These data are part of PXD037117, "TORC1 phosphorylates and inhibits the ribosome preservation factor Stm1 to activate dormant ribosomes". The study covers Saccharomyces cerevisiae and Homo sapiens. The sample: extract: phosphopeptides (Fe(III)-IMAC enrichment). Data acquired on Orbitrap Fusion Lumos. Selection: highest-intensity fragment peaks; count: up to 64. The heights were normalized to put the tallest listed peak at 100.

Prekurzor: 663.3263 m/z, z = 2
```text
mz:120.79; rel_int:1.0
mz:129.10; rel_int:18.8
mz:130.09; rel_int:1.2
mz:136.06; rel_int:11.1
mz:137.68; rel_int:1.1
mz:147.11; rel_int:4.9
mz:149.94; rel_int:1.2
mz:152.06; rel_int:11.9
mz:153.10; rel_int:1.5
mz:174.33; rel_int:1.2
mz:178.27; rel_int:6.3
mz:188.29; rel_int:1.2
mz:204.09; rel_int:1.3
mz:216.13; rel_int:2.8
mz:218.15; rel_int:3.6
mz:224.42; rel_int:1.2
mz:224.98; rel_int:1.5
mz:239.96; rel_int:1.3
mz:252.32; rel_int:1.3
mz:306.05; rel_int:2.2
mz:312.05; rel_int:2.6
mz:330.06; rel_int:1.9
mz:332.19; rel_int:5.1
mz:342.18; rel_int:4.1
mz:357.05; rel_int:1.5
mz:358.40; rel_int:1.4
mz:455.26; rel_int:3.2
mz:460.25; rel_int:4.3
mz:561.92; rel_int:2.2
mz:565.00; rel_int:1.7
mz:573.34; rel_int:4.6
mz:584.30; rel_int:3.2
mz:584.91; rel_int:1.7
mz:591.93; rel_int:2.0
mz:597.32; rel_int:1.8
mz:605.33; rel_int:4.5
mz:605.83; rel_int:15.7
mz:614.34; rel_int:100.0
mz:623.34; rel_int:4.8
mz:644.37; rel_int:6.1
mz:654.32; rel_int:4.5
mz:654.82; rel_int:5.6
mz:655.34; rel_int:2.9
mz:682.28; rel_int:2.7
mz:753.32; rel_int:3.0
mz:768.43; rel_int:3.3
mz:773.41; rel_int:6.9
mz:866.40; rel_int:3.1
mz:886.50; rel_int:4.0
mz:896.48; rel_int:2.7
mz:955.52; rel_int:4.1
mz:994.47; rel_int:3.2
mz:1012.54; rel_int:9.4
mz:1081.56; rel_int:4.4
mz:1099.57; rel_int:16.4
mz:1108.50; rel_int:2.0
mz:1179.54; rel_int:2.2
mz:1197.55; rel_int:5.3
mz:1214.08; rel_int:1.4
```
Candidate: KSGS[Phospho]LEALQNAK
Estimated probability: 99%
Modified residues: phosphorylation on S4
Formula: C52H93N16O22P
Precursor mass error: -0.6 ppm
Explained intensity: 74%
Backbone bonds with an ion: 10 of 11
Neutral mass: 1324.638 Da
Order taken from the database: G3-S4
Ion assignments: 129.10 [y1-H2O], 130.09 [y1-NH3], 147.11 [y1], 216.13 [b2], 218.15 [y2], 332.19 [y3], 342.18 [b4-H3PO4], 455.26 [b5-H3PO4], 460.25 [y4], 573.34 [y5], 584.30 [b6-H3PO4], 614.34 [p-H3PO4^2], 644.37 [y6], 654.32 [p-H2O^2], 654.82 [p-NH3^2], 655.34 [b7-H3PO4], 682.28 [b6], 753.32 [b7], 768.43 [b8-H3PO4], 773.41 [y7], 866.40 [b8], 886.50 [y8], 896.48 [b9-H3PO4], 955.52 [y9-H3PO4], 994.47 [b9], 1012.54 [y10-H3PO4], 1081.56 [b11-H3PO4], 1099.57 [y11-H3PO4], 1108.50 [b10], 1179.54 [b11], 1197.55 [y11]